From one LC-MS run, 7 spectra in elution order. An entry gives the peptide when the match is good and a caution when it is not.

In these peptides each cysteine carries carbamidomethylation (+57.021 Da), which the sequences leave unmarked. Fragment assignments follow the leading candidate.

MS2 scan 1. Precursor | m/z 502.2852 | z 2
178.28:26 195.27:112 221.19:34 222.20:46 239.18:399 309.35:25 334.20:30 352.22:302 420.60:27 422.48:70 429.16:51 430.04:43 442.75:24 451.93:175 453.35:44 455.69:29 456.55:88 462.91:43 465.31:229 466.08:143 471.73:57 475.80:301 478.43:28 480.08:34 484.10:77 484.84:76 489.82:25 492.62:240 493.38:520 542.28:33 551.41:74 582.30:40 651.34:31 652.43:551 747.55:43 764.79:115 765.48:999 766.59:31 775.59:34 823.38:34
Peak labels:
ion	m/z
b2-H2O	221.19
b2	239.18
y2	309.35
b3-H2O	334.20
b3	352.22
y3	422.48
y7^2	451.93
b4	453.35
precursor-H2O^2	493.38
y4	551.41
b5	582.30
y5	652.43
y6-H2O	747.55
y6	765.48
y6 iso1	766.59
b7	823.38
Sequences that fit:
* THLTELQR(+6) - secure, 99%
Bonds covered: 7 of 7
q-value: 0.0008
Stretches of unproven order: none

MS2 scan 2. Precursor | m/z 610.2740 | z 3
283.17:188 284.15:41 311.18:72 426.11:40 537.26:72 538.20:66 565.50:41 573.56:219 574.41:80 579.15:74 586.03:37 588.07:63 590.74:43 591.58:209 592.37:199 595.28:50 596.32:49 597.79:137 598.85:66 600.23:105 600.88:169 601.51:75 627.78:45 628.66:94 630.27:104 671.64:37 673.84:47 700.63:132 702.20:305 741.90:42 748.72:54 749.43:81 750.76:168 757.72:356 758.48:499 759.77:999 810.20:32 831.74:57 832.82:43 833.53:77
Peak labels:
ion	m/z
a2	283.17
b2	311.18
b3	426.11
y9^2	573.56
y11^2	630.27
y12^2	673.84
y13^2	702.20
y14^2	759.77
y15^2	833.53
Sequences that fit:
* YFDGSGGNNHAVEHYR(+6) - probable, 90%
Bonds covered: 6 of 15
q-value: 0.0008
Stretches of unproven order: N8-R16

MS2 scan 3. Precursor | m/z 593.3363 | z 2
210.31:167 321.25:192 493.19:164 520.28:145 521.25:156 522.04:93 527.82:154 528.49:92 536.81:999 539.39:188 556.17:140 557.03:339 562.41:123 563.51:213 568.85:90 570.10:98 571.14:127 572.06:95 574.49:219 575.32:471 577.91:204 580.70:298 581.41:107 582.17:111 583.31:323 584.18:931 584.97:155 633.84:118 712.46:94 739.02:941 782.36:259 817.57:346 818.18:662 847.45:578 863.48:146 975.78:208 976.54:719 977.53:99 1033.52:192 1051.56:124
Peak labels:
ion	m/z
y2	210.31
y3-H2O	321.25
y9-H2O^2	527.82
y9^2	536.81
precursor-H2O^2	584.18
y6	712.46
b7	847.45
b8	976.54
b8 iso1	977.53
b9	1033.52
Sequences that fit:
* IPTR(+6)PFEEGK(+6) - secure, 99%
Bonds covered: 5 of 9
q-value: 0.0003
Stretches of unproven order: P2-R4, P5-E7

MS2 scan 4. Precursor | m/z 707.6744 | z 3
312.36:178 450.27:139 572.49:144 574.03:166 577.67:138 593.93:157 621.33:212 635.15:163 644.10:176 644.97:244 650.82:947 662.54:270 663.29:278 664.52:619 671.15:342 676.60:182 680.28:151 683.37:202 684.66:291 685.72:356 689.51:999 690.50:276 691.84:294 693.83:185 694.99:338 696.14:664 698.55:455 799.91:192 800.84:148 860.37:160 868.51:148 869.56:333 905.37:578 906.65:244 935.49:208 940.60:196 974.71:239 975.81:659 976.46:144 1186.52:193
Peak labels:
ion	m/z
y2	312.36
y4	572.49
b12^2	593.93
y14-H2O^2	860.37
y14^2	869.56
b17^2 or y15^2	905.37
y7	935.49
y16^2	940.60
y17^2	975.81
b12	1186.52
Sequences that fit:
* AVAAAHTFFVGNPEHMEMR(+6) - probable, 90%
Bonds covered: 6 of 18
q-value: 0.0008
Stretches of unproven order: A1-V2, H6-N12, P13-H15, M16-E17, M18-R19

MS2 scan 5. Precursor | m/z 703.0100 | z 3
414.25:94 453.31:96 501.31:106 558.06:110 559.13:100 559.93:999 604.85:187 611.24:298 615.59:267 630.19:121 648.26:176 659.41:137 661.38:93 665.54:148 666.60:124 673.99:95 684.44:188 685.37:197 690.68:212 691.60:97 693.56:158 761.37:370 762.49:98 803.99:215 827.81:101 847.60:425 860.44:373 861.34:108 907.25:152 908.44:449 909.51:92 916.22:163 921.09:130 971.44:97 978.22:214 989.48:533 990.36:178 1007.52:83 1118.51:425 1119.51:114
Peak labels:
ion	m/z
y5	501.31
b10^2	559.93
y6	630.19
y13^2	761.37
b14^2	803.99
y9	989.48
b10	1118.51
b10 iso1	1119.51
Sequences that fit:
* LDQAASYLQQLMDEAPSAR - outside chance, 35%
* GDSGPSGAAGPPGKKGPPGEDGSK - outside chance, 10%
* another sequence or form - uncertain, 55%
Another sequence also explains some of the peaks.

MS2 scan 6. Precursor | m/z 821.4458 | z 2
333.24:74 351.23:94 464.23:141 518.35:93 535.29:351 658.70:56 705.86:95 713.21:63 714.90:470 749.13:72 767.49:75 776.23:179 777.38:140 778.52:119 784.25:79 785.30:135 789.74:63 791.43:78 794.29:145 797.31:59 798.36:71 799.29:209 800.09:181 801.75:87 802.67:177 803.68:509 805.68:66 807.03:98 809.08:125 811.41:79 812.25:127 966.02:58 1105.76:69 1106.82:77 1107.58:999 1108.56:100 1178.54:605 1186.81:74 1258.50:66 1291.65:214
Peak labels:
ion	m/z
b3-H2O	333.24
b3	351.23
b4	464.23
b5-NH3	518.35
b5	535.29
y12-H2O^2	705.86
y12^2	714.90
y6	767.49
precursor-H2O^2	812.25
y9	1107.58
y9 iso1	1108.56
y10	1178.54
y11	1291.65
Sequences that fit:
* NVHLAPGWLMQLEK(+6) - probable, 90%
Bonds covered: 5 of 13
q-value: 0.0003
Stretches of unproven order: N1-V2, P6-W8, L9-K14

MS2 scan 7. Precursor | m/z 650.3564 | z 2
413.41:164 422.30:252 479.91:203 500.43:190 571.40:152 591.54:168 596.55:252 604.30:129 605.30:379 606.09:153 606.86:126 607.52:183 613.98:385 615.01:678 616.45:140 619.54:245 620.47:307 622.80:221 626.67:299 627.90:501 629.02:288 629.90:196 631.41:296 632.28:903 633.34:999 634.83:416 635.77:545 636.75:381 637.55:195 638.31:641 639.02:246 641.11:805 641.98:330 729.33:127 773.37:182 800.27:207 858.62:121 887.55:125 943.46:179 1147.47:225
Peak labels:
ion	m/z
y3	413.41
y4	500.43
y5	571.40
precursor-H2O^2	641.11
b8	729.33
y7	773.37
b9	800.27
b10	887.55
y9	943.46
b12	1147.47
Sequences that fit:
* GGELGLAMASFLK(+6) - secure, 99%
Bonds covered: 6 of 12
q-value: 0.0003
Stretches of unproven order: G1-L4, G5-L6, A7-M8, F11-L12

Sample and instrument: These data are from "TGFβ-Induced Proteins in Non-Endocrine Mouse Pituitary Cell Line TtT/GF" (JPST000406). Source organism: Mus musculus. Sample details: strain: TtT/GF; material: cultured cells; silac mix: vehicle (light) and TGFβ (heavy); fraction: fraction 13. The peptides result from digestion with trypsin. Note that the instrument was LTQ Orbitrap. Low-resolution MS/MS; allow 0.5 m/z on fragment masses.